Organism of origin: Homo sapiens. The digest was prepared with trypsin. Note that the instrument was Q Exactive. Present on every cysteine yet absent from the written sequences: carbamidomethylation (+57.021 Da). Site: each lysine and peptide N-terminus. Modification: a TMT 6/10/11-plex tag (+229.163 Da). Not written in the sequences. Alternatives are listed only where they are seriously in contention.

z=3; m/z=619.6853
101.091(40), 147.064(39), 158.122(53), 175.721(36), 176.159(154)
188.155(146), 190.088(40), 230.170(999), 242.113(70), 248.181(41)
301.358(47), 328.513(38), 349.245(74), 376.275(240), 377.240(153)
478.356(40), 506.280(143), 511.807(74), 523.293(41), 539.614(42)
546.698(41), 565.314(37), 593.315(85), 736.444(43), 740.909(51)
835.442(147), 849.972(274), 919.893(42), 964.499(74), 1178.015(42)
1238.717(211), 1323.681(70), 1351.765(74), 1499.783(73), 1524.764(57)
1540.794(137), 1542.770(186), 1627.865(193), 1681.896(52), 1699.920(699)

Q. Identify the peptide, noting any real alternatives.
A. FESLEECKK, confident

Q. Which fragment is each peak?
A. [(230.170, "cleaved tag"), (349.245, "a1+"), (376.275, "y1+"), (377.240, "b1+"), (506.280, "b2+"), (511.807, "y4++"), (565.314, "a3+"), (593.315, "b3+"), (740.909, "y8++"), (835.442, "b5+"), (1351.765, "y7+")]

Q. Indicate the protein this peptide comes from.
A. Tissue factor pathway inhibitor (TFPI, P10646), residues 94 to 102.

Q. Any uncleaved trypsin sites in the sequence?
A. Uncut after K8; total 1.